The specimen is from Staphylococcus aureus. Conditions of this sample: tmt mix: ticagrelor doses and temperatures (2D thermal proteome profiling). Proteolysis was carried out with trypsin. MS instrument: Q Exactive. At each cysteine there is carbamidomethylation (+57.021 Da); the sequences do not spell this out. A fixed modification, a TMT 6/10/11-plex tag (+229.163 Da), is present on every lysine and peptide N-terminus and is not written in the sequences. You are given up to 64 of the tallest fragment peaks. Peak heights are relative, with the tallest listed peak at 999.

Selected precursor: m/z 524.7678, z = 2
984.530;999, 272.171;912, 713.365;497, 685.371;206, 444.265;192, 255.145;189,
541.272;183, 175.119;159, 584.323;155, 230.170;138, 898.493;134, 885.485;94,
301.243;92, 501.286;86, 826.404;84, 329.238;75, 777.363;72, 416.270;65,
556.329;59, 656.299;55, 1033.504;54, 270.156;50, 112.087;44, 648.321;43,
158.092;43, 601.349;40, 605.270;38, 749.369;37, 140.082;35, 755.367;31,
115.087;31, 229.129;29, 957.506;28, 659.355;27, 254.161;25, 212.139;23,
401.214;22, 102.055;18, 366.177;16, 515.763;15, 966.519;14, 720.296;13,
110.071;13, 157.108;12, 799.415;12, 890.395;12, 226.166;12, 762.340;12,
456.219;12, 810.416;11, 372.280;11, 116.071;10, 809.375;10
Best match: VDGM(+15.99)EPR (confidence 99%)
Modifications: oxidation on M4; Chemical formula: C40[13C]4H74N11[15N]O15S; Precursor error: -1.1 ppm; Explained intensity: 61%; Residues whose order the peaks leave open: none
Annotated peaks: 175.119 -> y1, 272.171 -> y2, 401.214 -> y3, 605.270 -> y5, 720.296 -> y6, 329.238 -> b1, 444.265 -> b2, 501.286 -> b3, 648.321 -> b4, 777.363 -> b5, 157.108 -> y1-H2O, 158.092 -> y1-NH3, 254.161 -> y2-H2O, 255.145 -> y2-NH3, 541.272 -> y5-CH4SO, 656.299 -> y6-CH4SO, 584.323 -> b4-CH4SO, 713.365 -> b5-CH4SO, 810.416 -> b6-CH4SO, 301.243 -> a1, 416.270 -> a2, 749.369 -> a5, 515.763 -> precursor-H2O++, 102.055 -> Imm-E, 112.087 -> Imm-R-NH3, 230.170 -> tag ion